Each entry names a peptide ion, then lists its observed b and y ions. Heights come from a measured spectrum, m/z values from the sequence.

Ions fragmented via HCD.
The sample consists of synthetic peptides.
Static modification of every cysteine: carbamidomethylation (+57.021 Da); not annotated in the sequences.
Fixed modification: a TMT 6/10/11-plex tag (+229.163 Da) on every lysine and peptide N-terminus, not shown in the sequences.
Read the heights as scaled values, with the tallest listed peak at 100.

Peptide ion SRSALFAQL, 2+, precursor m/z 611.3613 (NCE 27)
132.102 ; intensité 1.0 = y(1)
260.160 ; intensité 10.0 = y(2)
331.198 ; intensité 4.0 = y(3)
372.732 ; intensité 3.0 = b(5) 2+
446.266 ; intensité 6.0 = b(6) 2+
478.266 ; intensité 1.0 = y(4)
481.785 ; intensité 13.0 = b(7) 2+
545.814 ; intensité 100.0 = b(8) 2+
631.372 ; intensité 1.0 = b(4)
744.457 ; intensité 2.0 = b(5)
891.525 ; intensité 4.0 = b(6)
962.562 ; intensité 9.0 = b(7)
1090.621 ; intensité 1.0 = b(8)

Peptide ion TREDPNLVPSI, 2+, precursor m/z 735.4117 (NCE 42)
132.102 ; intensité 3.6 = y(1)
219.134 ; intensité 30.4 = y(2)
316.187 ; intensité 41.1 = y(3)
331.218 ; intensité 3.6 = b(1)
414.724 ; intensité 5.4 = b(5) 2+
471.746 ; intensité 100.0 = b(6) 2+
487.319 ; intensité 5.4 = b(2)
528.288 ; intensité 30.4 = b(7) 2+
577.822 ; intensité 3.6 = b(8) 2+
616.362 ; intensité 5.4 = b(3)
642.382 ; intensité 3.6 = y(6)
731.389 ; intensité 76.8 = b(4)
942.484 ; intensité 30.4 = b(6)
1055.568 ; intensité 14.3 = b(7)
1154.637 ; intensité 3.6 = b(8)

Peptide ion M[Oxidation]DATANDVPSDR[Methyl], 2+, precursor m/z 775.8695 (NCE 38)
189.135 ; intensité 85.0 = y(1)
304.162 ; intensité 3.0 = y(2)
377.206 ; intensité 6.0 = b(1)
391.194 ; intensité 2.0 = y(3)
488.246 ; intensité 31.0 = y(4)
492.233 ; intensité 9.0 = b(2)
563.270 ; intensité 5.0 = b(3)
587.315 ; intensité 100.0 = y(5)
664.317 ; intensité 3.0 = b(4)
702.342 ; intensité 6.0 = y(6)
735.354 ; intensité 22.0 = b(5)
816.385 ; intensité 6.0 = y(7)
887.422 ; intensité 17.0 = y(8)
964.424 ; intensité 19.0 = b(7)
988.469 ; intensité 6.0 = y(9)
1059.506 ; intensité 24.0 = y(10)
1063.493 ; intensité 6.0 = b(8)
1174.533 ; intensité 11.0 = y(11)

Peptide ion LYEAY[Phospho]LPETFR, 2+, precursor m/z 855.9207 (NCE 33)
175.119 ; intensité 51.0 = y(1)
322.187 ; intensité 21.0 = y(2)
343.254 ; intensité 100.0 = b(1)
423.235 ; intensité 77.0 = y(3)
506.318 ; intensité 40.0 = b(2)
552.278 ; intensité 3.0 = y(4)
635.360 ; intensité 45.0 = b(3)
649.330 ; intensité 33.0 = y(5)
706.397 ; intensité 22.0 = b(4)
762.414 ; intensité 8.0 = y(6)
949.427 ; intensité 27.0 = b(5)
1005.444 ; intensité 7.0 = y(7)
1062.511 ; intensité 40.0 = b(6)
1076.481 ; intensité 20.0 = y(8)
1205.524 ; intensité 6.0 = y(9)
1288.606 ; intensité 23.0 = b(8)
1368.587 ; intensité 30.0 = y(10)
1389.654 ; intensité 1.0 = b(9)
1536.723 ; intensité 6.0 = b(10)

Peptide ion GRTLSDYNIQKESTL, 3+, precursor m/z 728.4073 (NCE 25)
233.150 ; intensité 4.0 = y(2)
430.245 ; intensité 100.0 = b(6) 2+
511.777 ; intensité 3.0 = b(7) 2+
524.316 ; intensité 4.0 = y(7) 2+
568.799 ; intensité 16.0 = b(8) 2+
625.341 ; intensité 17.0 = b(9) 2+
689.370 ; intensité 16.0 = b(10) 2+
806.482 ; intensité 10.0 = y(5)
859.484 ; intensité 3.0 = b(6)
867.999 ; intensité 5.0 = b(11) 2+
932.520 ; intensité 3.0 = b(12) 2+
934.541 ; intensité 10.0 = y(6)
1324.731 ; intensité 19.0 = y(9)

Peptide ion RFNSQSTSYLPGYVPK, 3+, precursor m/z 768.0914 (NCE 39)
237.168 ; intensité 4.0 = y(2) 2+
376.276 ; intensité 14.0 = y(1)
386.271 ; intensité 2.0 = b(1)
431.740 ; intensité 2.0 = b(5) 2+
445.271 ; intensité 1.0 = y(6) 2+
473.328 ; intensité 100.0 = y(2)
475.256 ; intensité 4.0 = b(6) 2+
525.780 ; intensité 9.0 = b(7) 2+
569.296 ; intensité 26.0 = b(8) 2+
572.397 ; intensité 8.0 = y(3)
650.828 ; intensité 12.0 = b(9) 2+
707.370 ; intensité 4.0 = b(10) 2+
735.460 ; intensité 2.0 = y(4)
784.407 ; intensité 1.0 = b(12) 2+
792.482 ; intensité 4.0 = y(5)
889.534 ; intensité 10.0 = y(6)
1137.585 ; intensité 4.0 = b(8)
1300.648 ; intensité 3.0 = b(9)
1413.732 ; intensité 1.0 = b(10)

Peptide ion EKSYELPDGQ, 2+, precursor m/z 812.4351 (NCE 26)
147.076 ; intensité 2.0 = y(1)
204.098 ; intensité 3.0 = y(2)
319.125 ; intensité 2.0 = y(3)
359.213 ; intensité 2.0 = b(1)
416.178 ; intensité 41.0 = y(4)
529.262 ; intensité 8.0 = y(5)
548.308 ; intensité 28.0 = b(5) 2+
604.850 ; intensité 53.0 = b(6) 2+
653.376 ; intensité 8.0 = b(7) 2+
710.890 ; intensité 100.0 = b(8) 2+
716.471 ; intensité 2.0 = b(2)
739.401 ; intensité 22.0 = b(9) 2+
966.566 ; intensité 3.0 = b(4)
1095.609 ; intensité 23.0 = b(5)
1208.693 ; intensité 41.0 = b(6)
1265.657 ; intensité 2.0 = y(9)
1420.772 ; intensité 2.0 = b(8)
1477.794 ; intensité 2.0 = b(9)

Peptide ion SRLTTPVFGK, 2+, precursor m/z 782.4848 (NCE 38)
317.202 ; intensité 15.0 = b(1)
376.276 ; intensité 79.0 = y(1)
433.297 ; intensité 71.0 = y(2)
473.303 ; intensité 42.0 = b(2)
492.806 ; intensité 8.0 = b(7) 2+
580.366 ; intensité 63.0 = y(3)
586.387 ; intensité 8.0 = b(3)
594.851 ; intensité 3.0 = b(9) 2+
624.387 ; intensité 9.0 = y(9) 2+
679.434 ; intensité 14.0 = y(4)
687.435 ; intensité 9.0 = b(4)
776.487 ; intensité 100.0 = y(5)
788.483 ; intensité 16.0 = b(5)
877.534 ; intensité 22.0 = y(6)
978.582 ; intensité 20.0 = y(7)
984.604 ; intensité 14.0 = b(7)
1091.666 ; intensité 24.0 = y(8)
1131.672 ; intensité 8.0 = b(8)
1188.694 ; intensité 17.0 = b(9)

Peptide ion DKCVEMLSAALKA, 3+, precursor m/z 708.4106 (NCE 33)
345.197 ; intensité 21.0 = b(1)
351.731 ; intensité 6.0 = b(2) 2+
431.746 ; intensité 15.0 = b(3) 2+
447.313 ; intensité 36.0 = y(2)
481.281 ; intensité 18.0 = b(4) 2+
545.802 ; intensité 100.0 = b(5) 2+
560.397 ; intensité 28.0 = y(3)
611.322 ; intensité 84.0 = b(6) 2+
631.434 ; intensité 33.0 = y(4)
667.864 ; intensité 55.0 = b(7) 2+
702.471 ; intensité 17.0 = y(5)
711.388 ; intensité 42.0 = y(11) 2+
746.899 ; intensité 23.0 = b(9) 2+
782.417 ; intensité 29.0 = b(10) 2+
789.503 ; intensité 46.0 = y(6)
838.959 ; intensité 8.0 = b(11) 2+
890.017 ; intensité 8.0 = y(12) 2+
902.587 ; intensité 14.0 = y(7)
1033.628 ; intensité 9.0 = y(8)
1090.597 ; intensité 4.0 = b(5)
1162.670 ; intensité 4.0 = y(9)
1221.637 ; intensité 3.0 = b(6)